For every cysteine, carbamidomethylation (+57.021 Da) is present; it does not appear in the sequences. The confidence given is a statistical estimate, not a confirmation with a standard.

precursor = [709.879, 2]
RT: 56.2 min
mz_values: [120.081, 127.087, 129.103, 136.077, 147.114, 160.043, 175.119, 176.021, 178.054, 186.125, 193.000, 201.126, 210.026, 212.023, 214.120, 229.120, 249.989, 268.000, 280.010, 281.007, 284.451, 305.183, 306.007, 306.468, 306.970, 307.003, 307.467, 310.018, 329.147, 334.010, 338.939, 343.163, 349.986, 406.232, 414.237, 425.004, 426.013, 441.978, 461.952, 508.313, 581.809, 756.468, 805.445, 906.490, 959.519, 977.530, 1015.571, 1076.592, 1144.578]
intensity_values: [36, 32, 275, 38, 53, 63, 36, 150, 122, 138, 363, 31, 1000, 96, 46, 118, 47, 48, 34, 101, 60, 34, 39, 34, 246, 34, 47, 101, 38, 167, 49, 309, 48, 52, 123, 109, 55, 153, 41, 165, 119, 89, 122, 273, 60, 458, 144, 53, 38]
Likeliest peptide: LDNVATGQTLTSAK
Assignment confidence: firm
Other possibilities: none in contention
Calculated mass: 1417.7413 Da; Share of listed intensity explained: 31%; Backbone bonds with an ion: 8 of 13
Interpreted peaks: 977.530 -> y10; 343.163 -> b3; 129.103 -> y1-H2O; 906.490 -> y9; 805.445 -> y8; 229.120 -> b2; 959.519 -> y10-H2O; 1076.592 -> y11; 147.114 -> y1; 406.232 -> y4; 329.147 -> internal-DNV; 305.183 -> y3; 201.126 -> a2

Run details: The digest was prepared with trypsin. Acquired on Q Exactive.